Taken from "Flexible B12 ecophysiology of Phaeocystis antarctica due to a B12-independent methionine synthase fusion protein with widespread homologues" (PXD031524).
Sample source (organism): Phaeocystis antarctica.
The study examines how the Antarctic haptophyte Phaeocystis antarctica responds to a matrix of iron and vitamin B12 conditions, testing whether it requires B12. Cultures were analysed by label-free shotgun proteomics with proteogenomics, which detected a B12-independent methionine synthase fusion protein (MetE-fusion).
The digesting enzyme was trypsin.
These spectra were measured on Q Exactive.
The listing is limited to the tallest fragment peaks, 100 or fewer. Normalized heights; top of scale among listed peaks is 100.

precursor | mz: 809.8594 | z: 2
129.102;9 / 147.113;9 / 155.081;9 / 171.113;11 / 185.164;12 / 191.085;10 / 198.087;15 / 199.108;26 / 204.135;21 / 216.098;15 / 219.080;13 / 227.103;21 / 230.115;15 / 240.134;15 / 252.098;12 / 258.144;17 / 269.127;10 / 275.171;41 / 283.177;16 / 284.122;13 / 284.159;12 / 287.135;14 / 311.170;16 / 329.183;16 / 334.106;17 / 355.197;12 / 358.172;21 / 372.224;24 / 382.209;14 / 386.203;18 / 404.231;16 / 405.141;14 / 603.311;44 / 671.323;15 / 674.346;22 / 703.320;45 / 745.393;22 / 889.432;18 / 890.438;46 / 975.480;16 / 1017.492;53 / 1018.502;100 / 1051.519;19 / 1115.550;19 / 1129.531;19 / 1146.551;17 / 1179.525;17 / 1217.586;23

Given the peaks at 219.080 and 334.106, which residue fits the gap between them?
Between the peaks lies a gap of 115.026, matching aspartate (D), for which the residue mass is 115.027.

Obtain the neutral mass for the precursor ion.
First m/z − 1.00728, then × 2: 1617.704 Da.

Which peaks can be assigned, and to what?
129.10 [y1-H2O]; 147.11 [y1]; 155.08 [b2-CH4SO]; 191.09 [a2]; 219.08 [b2]; 258.14 [y2-NH3]; 275.17 [y2]; 334.11 [b3]; 355.20 [y3-NH3]; 372.22 [y3]; 405.14 [b4]; 1051.52 [y10]

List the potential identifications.
* M(ox)ADAYSTGSSLM(ox)PQK [0.99]
Further peaks fit a co-eluting peptide: LGSAAAQGASQAAEQAGK (2+, m/z 808.40): 171.11 [b2]; 204.14 [y2]; 329.18 [b4]; 603.31 [y6]; 674.35 [y7]; 889.43 [y9]; 1017.49 [y11]